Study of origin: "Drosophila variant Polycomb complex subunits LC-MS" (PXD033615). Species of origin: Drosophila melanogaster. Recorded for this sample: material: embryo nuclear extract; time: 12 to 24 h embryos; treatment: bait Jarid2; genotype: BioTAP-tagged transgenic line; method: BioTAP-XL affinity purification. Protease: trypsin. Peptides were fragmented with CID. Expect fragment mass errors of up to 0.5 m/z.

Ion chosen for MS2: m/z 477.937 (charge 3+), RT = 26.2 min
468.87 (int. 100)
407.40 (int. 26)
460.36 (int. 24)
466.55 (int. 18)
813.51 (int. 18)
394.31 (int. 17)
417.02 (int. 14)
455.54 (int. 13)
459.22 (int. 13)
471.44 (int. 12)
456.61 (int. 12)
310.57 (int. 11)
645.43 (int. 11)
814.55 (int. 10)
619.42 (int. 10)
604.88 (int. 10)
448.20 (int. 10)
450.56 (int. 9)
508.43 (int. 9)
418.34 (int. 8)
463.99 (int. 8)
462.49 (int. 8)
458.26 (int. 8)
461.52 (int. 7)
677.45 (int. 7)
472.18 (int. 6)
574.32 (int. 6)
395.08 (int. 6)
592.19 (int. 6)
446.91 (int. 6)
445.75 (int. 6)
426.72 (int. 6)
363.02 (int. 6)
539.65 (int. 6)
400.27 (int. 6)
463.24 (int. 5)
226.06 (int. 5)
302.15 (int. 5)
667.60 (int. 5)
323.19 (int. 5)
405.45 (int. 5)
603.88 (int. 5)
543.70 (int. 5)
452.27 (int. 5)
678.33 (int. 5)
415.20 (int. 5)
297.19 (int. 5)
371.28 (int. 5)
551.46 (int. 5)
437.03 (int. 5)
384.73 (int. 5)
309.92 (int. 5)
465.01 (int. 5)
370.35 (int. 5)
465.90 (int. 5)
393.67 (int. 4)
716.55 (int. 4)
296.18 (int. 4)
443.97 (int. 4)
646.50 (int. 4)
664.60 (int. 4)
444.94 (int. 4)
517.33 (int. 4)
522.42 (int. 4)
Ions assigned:
- 297.19: b3
- 310.57: b6++
- 394.31: b4 or b8++
- 400.27: y4-H2O
- 407.40: y8++
- 418.34: y4
- 471.44: y9++
- 517.33: y5
- 551.46: b11++
- 603.88: y12++
- 619.42: b6
- 645.43: y6
- 646.50: y6 iso1
- 813.51: y8
- 814.55: y8 iso1
Peptide matches:
#1 KPAPPQPAQVSSPK 99%
Protein's organism: Drosophila melanogaster
Precursor neutral mass: 1430.789 Da